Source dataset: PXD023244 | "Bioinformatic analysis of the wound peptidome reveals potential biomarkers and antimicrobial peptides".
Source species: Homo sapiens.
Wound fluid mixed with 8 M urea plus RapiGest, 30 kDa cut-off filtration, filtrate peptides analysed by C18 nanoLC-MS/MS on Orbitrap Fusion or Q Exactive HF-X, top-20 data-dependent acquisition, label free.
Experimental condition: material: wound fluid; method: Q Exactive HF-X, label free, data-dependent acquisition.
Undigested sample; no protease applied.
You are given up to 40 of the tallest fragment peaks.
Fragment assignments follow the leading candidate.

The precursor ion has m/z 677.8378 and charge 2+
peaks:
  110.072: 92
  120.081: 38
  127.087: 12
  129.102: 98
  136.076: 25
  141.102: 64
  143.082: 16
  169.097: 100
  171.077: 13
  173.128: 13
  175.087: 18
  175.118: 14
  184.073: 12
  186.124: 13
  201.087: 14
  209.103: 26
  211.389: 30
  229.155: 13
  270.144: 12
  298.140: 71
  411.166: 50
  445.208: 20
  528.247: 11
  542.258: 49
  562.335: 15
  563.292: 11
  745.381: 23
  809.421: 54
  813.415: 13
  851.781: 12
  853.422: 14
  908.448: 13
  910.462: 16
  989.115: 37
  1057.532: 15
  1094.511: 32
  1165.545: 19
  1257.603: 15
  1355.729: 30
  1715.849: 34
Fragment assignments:
* 110.072 = imm H
* 120.081 = imm F
* 141.102 = a2
* 169.097 = b2
* 201.087 = internal AE
* 209.103 = internal HA
* 270.144 = a3
* 298.140 = b3
* 445.208 = b4
* 528.247 = b5-H2O
* 542.258 = y5
* 563.292 = internal PAVHAS
* 809.421 = y8
* 813.415 = b8
* 910.462 = y9
* 1057.532 = y10
* 1257.603 = y12
Assignment: PAEFTPAVHASLD (0.99)
Mods: none | Elemental formula: C61H91N15O20 | Bonds covered: 6 of 12 | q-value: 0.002 | From protein: Hemoglobin subunit alpha (HBA1, P69905) | Observed mass: 1353.661 Da